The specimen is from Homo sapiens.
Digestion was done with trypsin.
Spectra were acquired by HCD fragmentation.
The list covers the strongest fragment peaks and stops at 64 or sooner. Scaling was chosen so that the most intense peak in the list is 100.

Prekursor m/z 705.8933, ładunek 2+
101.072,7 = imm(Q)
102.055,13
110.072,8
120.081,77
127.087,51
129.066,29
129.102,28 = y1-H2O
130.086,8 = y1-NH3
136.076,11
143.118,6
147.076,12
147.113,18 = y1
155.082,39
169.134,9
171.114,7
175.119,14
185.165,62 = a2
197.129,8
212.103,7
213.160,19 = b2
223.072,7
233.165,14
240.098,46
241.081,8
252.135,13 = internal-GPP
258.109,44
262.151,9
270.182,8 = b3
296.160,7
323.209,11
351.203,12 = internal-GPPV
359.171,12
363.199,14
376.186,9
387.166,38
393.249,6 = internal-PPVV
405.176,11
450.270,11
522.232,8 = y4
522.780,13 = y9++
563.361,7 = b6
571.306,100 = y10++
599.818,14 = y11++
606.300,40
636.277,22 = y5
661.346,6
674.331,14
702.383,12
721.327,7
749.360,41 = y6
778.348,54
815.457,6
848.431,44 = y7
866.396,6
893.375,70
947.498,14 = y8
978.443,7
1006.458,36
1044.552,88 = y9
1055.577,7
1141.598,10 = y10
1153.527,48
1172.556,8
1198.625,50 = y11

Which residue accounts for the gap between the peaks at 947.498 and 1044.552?
With a residue mass of 97.053, proline (P) matches the gap of 97.054.

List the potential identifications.
- VIGPPVVLNC(cam)SQK [99%]

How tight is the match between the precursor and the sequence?
We calculate m/z 705.8923, so the error is +1.4 ppm.

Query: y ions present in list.
y1, y4, y5, y6, y7, y8, y9, y10 and y11.

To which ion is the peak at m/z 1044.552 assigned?
m/z 1044.552 represents y9, namely the last 9 residues (PVVLNCSQK), charge 1+.